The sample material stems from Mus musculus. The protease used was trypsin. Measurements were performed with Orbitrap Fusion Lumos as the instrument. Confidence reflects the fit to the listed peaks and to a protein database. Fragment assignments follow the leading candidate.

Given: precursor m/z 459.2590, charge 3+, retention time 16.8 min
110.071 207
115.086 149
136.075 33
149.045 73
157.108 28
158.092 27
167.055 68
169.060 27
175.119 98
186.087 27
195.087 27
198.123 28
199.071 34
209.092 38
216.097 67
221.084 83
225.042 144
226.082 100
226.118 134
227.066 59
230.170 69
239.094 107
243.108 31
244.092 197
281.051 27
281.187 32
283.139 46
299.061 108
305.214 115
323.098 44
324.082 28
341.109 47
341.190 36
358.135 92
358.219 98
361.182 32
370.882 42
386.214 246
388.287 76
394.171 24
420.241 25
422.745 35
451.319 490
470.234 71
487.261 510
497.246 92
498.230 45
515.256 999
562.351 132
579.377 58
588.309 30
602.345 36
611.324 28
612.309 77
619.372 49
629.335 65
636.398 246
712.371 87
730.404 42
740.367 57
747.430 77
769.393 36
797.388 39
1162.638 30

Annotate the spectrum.
451.319 (y1 +K[TMTpro]), 579.377 (y2 +Q), 636.398 (y3 +G), 1162.638 (y8), 158.092 (b3(2+) +RGT), 386.214 (b4 +A), 515.256 (b5 +E), 612.309 (b6 +P), 740.367 (b7 +Q), 797.388 (b8 +G), 562.351 (y2-NH3), 619.372 (y3-NH3), 747.430 (y4-NH3), 422.745 (y5-NH3(2+)), 487.261 (y6-NH3(2+)), 497.246 (b5-H2O), 498.230 (b5-NH3), 358.219 (a4), 712.371 (a7), 769.393 (a8), 186.087 (internal-QG), 198.123 (internal-PQ-CO), 226.118 (internal-PQ), 283.139 (internal-PQG), 305.214 (intact tag)

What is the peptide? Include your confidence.
RGTAEPQGQK[TMTpro] - 99%

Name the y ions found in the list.
y1, y2, y3 and y8.

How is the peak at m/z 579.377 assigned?
At m/z 579.377 the ion is y2, which denotes the last 2 residues (QK), charge 1+.

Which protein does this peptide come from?
Phosphatidylserine lipase ABHD16A (Abhd16a, Q9Z1Q2), residues 271 to 280.

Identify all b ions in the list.
b3, b4, b5, b6, b7 and b8.